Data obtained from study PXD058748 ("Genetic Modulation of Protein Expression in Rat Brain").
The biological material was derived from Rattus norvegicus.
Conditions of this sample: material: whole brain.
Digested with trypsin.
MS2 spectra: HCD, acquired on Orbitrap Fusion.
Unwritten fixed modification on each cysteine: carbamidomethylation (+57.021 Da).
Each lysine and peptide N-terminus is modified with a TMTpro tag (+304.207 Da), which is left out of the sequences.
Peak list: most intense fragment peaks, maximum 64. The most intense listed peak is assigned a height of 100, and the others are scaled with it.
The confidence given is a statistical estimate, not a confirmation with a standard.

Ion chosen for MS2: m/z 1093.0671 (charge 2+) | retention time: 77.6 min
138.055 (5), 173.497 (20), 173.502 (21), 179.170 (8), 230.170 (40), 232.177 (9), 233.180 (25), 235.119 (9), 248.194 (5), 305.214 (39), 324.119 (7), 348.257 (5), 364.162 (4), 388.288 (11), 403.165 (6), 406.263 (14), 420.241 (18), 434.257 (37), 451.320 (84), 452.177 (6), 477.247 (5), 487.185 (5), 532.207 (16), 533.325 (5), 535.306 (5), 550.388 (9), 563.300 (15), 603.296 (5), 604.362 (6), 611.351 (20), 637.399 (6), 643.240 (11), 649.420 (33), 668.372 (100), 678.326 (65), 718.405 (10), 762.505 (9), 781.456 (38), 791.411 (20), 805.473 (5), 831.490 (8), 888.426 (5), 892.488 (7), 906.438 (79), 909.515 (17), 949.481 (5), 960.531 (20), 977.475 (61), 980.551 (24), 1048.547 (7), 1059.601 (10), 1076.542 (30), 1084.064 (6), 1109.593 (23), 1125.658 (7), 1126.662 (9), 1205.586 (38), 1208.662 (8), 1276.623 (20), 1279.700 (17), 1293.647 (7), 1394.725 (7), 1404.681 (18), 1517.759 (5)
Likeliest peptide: EEDLDAVEAQIGCK
Reliability: almost certain
Modified residues: only the fixed ones
Molecular formula: C80[13C]14H155N19[15N]4O33S
Calculated mass: 2184.1229 Da
Precursor error: -1.5 ppm
Share of listed intensity explained: 68%
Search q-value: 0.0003
Taxon: Rattus norvegicus
Measured neutral mass: 2184.120 Da
Peak annotations:
668.372 y3
451.320 y1
906.438 b5
678.326 b3
977.475 b6
305.214 intact tag
1205.586 b8
781.456 y4
434.257 b1
1076.542 b7
980.551 y6
1109.593 y7
1276.623 b9
611.351 y2
791.411 b4
1404.681 b10
909.515 y5
1279.700 y9
563.300 b2
406.263 a1
1208.662 y8
1394.725 y10
1048.547 a7
892.488 y5-NH3
1084.064 precursor-H2O(2+)
1517.759 b11
535.306 a2
888.426 b5-H2O
949.481 a6